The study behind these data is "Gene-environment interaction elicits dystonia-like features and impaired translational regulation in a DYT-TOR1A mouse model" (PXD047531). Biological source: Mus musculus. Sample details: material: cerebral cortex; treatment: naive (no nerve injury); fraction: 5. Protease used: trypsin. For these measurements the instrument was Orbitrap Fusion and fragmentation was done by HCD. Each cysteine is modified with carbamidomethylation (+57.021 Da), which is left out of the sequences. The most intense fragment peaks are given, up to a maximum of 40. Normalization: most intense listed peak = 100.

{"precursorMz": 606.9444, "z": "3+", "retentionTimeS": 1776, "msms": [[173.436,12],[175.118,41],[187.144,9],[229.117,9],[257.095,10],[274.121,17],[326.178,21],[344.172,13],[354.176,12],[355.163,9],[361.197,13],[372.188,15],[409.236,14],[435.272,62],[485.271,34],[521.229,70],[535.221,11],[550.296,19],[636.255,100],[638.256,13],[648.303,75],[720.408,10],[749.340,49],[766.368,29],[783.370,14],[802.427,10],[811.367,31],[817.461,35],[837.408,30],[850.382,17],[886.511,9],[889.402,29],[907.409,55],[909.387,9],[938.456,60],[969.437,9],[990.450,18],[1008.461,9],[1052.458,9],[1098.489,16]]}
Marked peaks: 175.12 [y1]; 361.20 [y2]; 521.23 [y3]; 636.26 [y4]; 749.34 [y5]; 850.38 [y6]; 907.41 [y7]; 1008.46 [y8]; 372.19 [b4]; 485.27 [b5]; 648.30 [b6]; 811.37 [b7]; 969.44 [b9]; 344.17 [y2-17]; 889.40 [y7-18]; 990.45 [y8-18]; 354.18 [b4-18]; 355.16 [b4-17]; 783.37 [a7]; 229.12 [internal DI]
Proposed sequence: KGADIM(+31.99)YTGTLDCWR
Certainty: 0.90
Elemental formula: C77H119N21O26S2 | Theoretical neutral mass: 1817.8077 Da | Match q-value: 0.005 | Residues whose order the peaks leave open: K1-D4